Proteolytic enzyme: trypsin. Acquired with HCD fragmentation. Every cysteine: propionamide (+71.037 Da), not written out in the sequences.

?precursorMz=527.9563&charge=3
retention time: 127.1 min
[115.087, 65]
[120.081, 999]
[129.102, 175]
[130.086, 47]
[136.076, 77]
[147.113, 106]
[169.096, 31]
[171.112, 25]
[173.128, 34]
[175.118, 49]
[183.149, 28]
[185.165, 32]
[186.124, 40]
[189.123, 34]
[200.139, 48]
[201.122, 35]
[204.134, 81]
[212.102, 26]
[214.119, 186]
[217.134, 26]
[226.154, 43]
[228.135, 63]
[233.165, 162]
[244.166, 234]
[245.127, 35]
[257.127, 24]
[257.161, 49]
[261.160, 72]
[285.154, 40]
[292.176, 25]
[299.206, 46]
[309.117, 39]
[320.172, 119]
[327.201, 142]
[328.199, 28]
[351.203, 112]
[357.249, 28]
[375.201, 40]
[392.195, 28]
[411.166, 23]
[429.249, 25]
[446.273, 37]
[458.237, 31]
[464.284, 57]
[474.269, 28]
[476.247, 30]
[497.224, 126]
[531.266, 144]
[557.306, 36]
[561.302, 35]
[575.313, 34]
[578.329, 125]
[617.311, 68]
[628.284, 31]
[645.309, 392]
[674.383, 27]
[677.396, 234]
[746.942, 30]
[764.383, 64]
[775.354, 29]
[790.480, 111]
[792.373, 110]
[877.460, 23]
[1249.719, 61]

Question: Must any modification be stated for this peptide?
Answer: None.

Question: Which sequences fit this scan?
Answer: RYPNNFLVNLFGK - 99%

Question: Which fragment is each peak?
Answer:
  147.11 y1
  204.13 y2
  351.20 y3
  464.28 y4
  578.33 y5
  677.40 y6
  790.48 y7
  320.17 b2
  531.27 b4
  645.31 b5
  792.37 b6
  129.10 y1-H2O
  130.09 y1-NH3
  186.12 y2-H2O
  446.27 y4-H2O
  561.30 y5-NH3
  628.28 b5-NH3
  775.35 b6-NH3
  292.18 a2
  617.31 a5
  764.38 a6
  200.14 internal-NL-CO
  212.10 internal-PN
  214.12 internal-VN
  228.14 internal-NL
  233.17 internal-FL-CO
  261.16 internal-FL
  327.20 internal-LVN
  375.20 internal-NFL
  474.27 internal-NFLV
  120.08 Imm-F
  136.08 Imm-Y

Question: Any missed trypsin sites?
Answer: missed=1; after R1.

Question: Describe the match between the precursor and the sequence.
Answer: The m/z calculates to 527.9561, so the error is +0.5 ppm.

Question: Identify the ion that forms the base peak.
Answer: mz=120.081; ion=Imm-F; description=the immonium ion of phenylalanine

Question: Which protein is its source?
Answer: Translocon Sec61/SecY plug domain-containing protein (PANT1444_LOCUS4137, A0A7S0E7Q3, Phaeocystis antarctica), residues 331 to 343.